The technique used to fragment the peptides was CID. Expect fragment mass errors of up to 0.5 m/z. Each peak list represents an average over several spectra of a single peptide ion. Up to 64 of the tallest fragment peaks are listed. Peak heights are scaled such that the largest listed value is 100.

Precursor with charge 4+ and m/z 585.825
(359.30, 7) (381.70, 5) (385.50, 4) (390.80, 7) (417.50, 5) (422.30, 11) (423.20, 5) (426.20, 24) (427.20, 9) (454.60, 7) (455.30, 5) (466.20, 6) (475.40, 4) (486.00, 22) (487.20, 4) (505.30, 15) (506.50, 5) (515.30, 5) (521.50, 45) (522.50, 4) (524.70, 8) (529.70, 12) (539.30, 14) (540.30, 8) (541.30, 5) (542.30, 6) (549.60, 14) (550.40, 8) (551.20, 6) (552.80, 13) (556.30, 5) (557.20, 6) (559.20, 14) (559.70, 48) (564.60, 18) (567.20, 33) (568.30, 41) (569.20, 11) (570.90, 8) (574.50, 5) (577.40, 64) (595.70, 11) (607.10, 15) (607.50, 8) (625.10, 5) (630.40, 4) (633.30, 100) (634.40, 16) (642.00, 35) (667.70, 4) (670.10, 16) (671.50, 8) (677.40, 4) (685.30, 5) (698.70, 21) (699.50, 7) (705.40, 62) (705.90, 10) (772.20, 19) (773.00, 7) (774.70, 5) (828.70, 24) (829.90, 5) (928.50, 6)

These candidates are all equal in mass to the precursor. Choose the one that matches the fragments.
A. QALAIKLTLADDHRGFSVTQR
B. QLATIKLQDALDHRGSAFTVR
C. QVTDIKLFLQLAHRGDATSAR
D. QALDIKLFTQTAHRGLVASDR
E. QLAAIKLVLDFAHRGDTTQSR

C, sequence QVTDIKLFLQLAHRGDATSAR. How many b and y ions does each candidate match? 2 for A, 6 for B, 23 for C, 6 for D and 7 for E.

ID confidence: 99%
Peak assignments:
426.20 → b4-H2O
486.00 → y9^2+
505.30 → y5
521.50 → y10^2+
539.30 → b5-H2O
552.80 → y15^3+
557.20 → b5
595.70 → y16^3+
633.30 → y17^3+
642.00 → y12^2+
677.40 → y7
685.30 → b6
698.70 → y13^2+
705.40 → y19^3+
772.20 → y14^2+
828.70 → y15^2+
928.50 → b8-NH3